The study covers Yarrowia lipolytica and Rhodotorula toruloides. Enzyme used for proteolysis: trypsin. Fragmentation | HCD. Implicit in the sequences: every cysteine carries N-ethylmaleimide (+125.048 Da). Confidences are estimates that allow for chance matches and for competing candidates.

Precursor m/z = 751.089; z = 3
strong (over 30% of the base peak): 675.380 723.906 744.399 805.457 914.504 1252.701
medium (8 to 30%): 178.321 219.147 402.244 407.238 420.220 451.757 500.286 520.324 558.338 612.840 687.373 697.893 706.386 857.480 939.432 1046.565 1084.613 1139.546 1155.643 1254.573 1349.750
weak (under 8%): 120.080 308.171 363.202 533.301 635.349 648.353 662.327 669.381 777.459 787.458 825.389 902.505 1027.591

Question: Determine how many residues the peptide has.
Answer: Residue count: 24.

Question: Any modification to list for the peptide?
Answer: None.

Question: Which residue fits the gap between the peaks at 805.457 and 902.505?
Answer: The gap amounts to 97.048; the matching residue is proline (P) at residue mass 97.053.

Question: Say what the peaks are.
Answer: 723.906 y16++ | 805.457 b8+ | 744.399 y8+ | 914.504 y10+ | 675.380 y15++ | 1252.701 y14+ | 706.386 b7+ | 1349.750 y15+ | 451.757 b9++ | 697.893 b15++ | 558.338 y6+ | 407.238 b4+ | 612.840 b13++ | 1084.613 y12+ | 857.480 y9+ | 687.373 y7+ | 520.324 b5+ | 1155.643 y13+ | 402.244 y4+ | 500.286 b10++ | 669.381 b14++ | 363.202 PPPA internal | 1027.591 y11+ | 902.505 b9+ | 308.171 b3+ | 777.459 a8+

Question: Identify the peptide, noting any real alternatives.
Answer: AVHVIGEVPPPAGLGLGEGVGGIR
Match confidence: 0.99
Close rivals: none found

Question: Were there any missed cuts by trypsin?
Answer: The peptide contains none.